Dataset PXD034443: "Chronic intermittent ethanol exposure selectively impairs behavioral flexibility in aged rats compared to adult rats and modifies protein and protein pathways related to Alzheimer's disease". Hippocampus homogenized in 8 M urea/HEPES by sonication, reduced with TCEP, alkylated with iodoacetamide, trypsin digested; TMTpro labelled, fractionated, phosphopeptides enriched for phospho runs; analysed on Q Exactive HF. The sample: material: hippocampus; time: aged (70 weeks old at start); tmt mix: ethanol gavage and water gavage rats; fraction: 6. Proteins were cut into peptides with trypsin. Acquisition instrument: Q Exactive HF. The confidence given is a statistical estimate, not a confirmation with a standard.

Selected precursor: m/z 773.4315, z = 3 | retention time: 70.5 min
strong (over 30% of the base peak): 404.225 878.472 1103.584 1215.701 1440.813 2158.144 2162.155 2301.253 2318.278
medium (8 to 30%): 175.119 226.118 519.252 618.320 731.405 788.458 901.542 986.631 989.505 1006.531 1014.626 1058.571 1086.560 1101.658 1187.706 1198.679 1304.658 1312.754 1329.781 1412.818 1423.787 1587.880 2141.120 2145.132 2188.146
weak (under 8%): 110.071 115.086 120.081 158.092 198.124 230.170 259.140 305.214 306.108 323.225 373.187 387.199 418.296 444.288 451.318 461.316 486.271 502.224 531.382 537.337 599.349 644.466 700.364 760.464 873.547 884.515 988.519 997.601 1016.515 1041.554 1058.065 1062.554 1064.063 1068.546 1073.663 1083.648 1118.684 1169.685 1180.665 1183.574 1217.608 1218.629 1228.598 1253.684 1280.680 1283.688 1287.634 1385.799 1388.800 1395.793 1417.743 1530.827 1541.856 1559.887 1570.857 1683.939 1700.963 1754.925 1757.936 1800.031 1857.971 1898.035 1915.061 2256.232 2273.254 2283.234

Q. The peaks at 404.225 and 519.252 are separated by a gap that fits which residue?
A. Gap 115.027: aspartate (D), residue mass 115.027.

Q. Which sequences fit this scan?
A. [TMTpro]-RPTELLSNPQFIVDGATR
Confidence: very high

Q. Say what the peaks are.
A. y_1 175.119, y_4 404.225, y_5 519.252, y_6 618.320, y_7 731.405, y_8 878.472, y_9 1006.531, y_10 1103.584, y_12 1304.658, y_13 1417.743, y_14 1530.827, y_17 1857.971, b_1 461.316, b_4 788.458, b_5 901.542, b_6 1014.626, b_7 1101.658, b_8 1215.701, b_9 1312.754, b_10 1440.813, b_11 1587.880, b_12 1700.963, b_13 1800.031, b_14 1915.061, y_1-NH3 158.092, y_2-NH3 259.140, y_4-NH3 387.199, y_5-NH3 502.224, y_9-H2O 988.519, y_9-NH3 989.505, y_10-NH3 1086.560, y_12-NH3 1287.634, y_13-H2O++ 700.364, b_5-NH3 884.515, b_6-NH3 997.601, b_7-H2O 1083.648, b_8-NH3 1198.679, b_8-H2O++ 599.349, b_10-NH3 1423.787, b_11-NH3 1570.857, b_12-NH3 1683.939, b_14-NH3 1898.035, a_4 760.464, a_5 873.547, a_6 986.631, a_7 1073.663, a_8 1187.706, a_10 1412.818, a_11 1559.887, parent 2318.278, int. PQ-CO 198.124, int. PQ 226.118, int. PQF 373.187, int. PQFI 486.271, Imm-F 120.081, intact tag 305.214

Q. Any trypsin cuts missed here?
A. Count: 0.

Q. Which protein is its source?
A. Calpain-1 catalytic subunit (Capn1, P97571), residues 87 to 104.

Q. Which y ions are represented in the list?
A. y1, y4, y5, y6, y7, y8, y9, y10, y12, y13, y14 and y17.

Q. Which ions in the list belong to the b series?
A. b1, b4, b5, b6, b7, b8, b9, b10, b11, b12, b13 and b14.